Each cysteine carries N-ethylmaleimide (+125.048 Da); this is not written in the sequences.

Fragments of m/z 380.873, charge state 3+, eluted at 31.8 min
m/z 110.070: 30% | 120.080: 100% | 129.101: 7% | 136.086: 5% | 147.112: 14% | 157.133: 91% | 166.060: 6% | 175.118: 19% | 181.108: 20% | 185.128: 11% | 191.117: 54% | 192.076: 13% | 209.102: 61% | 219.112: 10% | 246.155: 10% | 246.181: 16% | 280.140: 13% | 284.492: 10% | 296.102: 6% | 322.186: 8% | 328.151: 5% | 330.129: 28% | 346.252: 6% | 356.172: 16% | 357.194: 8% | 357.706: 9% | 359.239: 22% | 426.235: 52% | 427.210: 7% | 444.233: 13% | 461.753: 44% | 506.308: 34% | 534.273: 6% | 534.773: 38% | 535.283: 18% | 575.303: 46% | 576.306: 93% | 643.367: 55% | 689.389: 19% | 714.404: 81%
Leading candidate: AFAHAHFLAR (confidence 0.99)
Modified residues: none; Formula: C54H77N17O11; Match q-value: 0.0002; Neutral mass: 1139.597 Da; Order taken from the database: none
Annotated peaks: y1 +R (175.118), y2 +A (246.155), y3 +L (359.239), y4 +F (506.308), y5 +H (643.367), y5 2+ (322.186), y6 +A (714.404), y6 2+ (357.706), y7 2+ +H (426.235), y7 3+ (284.492), y8 2+ +A (461.753), y9 2+ +F (535.283), y9 3+ (357.194), b2 +AF (219.112), b4 +AH (427.210), a2 (191.117), int. LA-CO (157.133), int. AH-CO (181.108), int. LA (185.128), int. AH (209.102), int. AHA (280.140), int. FAH (356.172), imm(H) (110.070), imm(F) (120.080)

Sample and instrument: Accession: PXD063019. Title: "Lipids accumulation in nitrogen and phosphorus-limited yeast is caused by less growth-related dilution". Species in the dataset: Yarrowia lipolytica and Rhodotorula toruloides. Recorded for this sample: strain: IFO0880; material: cells; method: label-free data-dependent acquisition, Orbitrap Fusion Lumos. Protein digestion was performed with trypsin. Fragmentation was done with HCD.